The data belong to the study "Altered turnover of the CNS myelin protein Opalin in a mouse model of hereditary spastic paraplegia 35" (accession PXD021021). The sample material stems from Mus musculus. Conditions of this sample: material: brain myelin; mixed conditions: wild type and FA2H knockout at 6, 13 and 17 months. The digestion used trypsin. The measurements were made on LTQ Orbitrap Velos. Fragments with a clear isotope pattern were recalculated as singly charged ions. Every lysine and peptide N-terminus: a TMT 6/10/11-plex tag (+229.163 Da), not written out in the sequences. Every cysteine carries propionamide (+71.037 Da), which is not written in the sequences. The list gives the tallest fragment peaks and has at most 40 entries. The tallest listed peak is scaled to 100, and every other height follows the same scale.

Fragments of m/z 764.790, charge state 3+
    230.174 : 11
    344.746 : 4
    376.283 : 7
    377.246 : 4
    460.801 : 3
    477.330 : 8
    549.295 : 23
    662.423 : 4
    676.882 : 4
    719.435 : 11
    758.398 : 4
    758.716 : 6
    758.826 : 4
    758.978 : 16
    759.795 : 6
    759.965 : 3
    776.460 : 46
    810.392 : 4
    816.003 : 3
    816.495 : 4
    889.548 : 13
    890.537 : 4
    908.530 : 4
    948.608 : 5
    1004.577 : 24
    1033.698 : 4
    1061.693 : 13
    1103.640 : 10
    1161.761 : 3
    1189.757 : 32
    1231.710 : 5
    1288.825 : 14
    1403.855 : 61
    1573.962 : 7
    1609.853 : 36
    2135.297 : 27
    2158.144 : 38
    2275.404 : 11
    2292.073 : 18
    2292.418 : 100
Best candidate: TKPYIQVDIGGGQTK [99%]
Chemical formula: C95[13C]12H177N22[15N]3O29 | Calculated monoisotopic mass: 2291.3458 Da | Share of listed intensity explained: 50% | Bond coverage: 11 of 14 | From protein: Endoplasmic reticulum chaperone BiP (Hspa5, P20029) | Order not fixed by the main ion series: T1-K2, P3-Y4, G12-Q13
Fragment matches:
y1 376.283
y2 477.330
y5 719.435
y6 776.460
y7 889.548
y8 1004.577
y9 1103.640
y10 1231.710
b2++ 344.746
b4 948.608
b5 1061.693
b6 1189.757
b7 1288.825
b8 1403.855
b9++ 758.978
b10 1573.962
b11++ 816.003
b13++ 908.530
a5 1033.698
a6 1161.761
cleaved tag 230.174